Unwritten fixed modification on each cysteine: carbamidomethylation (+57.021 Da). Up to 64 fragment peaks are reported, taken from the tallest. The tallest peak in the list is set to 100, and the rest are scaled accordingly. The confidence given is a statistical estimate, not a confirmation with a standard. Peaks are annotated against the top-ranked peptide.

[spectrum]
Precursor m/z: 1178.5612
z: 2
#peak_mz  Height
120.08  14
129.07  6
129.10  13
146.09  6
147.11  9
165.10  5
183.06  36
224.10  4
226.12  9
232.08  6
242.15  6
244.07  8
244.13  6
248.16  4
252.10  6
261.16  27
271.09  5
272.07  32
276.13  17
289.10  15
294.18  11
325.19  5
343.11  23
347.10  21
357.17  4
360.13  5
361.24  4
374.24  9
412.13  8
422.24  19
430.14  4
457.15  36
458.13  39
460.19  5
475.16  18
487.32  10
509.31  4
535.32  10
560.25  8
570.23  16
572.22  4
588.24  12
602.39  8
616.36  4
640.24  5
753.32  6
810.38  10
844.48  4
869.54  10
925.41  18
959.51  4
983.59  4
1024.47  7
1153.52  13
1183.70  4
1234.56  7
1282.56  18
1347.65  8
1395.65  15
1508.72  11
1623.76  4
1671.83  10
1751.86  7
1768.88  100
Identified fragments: 147.11 y1 +K, 261.16 y2 +N, 374.24 y3 +I, 487.32 y4 +L, 616.36 y5 +E, 844.48 y7 +VE, 959.51 y8 +D, 1234.56 y10 +CD, 1347.65 y11 +L, 1671.83 y14 +PVQ, 1768.88 y15 +P, 289.10 b2 +QC, 360.13 b3 +A, 475.16 b4 +D, 588.24 b5 +L, 129.10 y1-H2O, 244.13 y2-NH3, 1751.86 y15-NH3, 271.09 b2-H2O, 272.07 b2-NH3, 343.11 b3-NH3, 457.15 b4-H2O, 458.13 b4-NH3, 570.23 b5-H2O, 560.25 a5, 232.08 int(CA), 242.15 int(QL), 294.18 int(PPV), 325.19 int(PVQ), 347.10 int(CAD), 422.24 int(PPVQ), 535.32 int(PPVQL)
Proposed peptide: QCADLPPVQLCDDVEELINK
Conf.: firm
Other candidates: none
PTMs: only the fixed ones
Molecular formula: C99H162N26O36S2
Calculated monoisotopic mass: 2355.1086 Da
Precursor error: -0.3 ppm
Share of listed intensity explained: 64%
Stretches of unproven order: Q1-C2, P7-Q9, C11-D12, V14-E15

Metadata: The study covers Spodoptera frugiperda and Trichoplusia ni. Sample details: strain: Sf21; material: cells; extract: tryptic peptides, high pH reversed-phase prefractionated; method: MaxQuant Andromeda peak list, HCD FTMS. Digestion protease: trypsin. Fragment m/z values are singly charged equivalents where a charge could be assigned, and as recorded otherwise.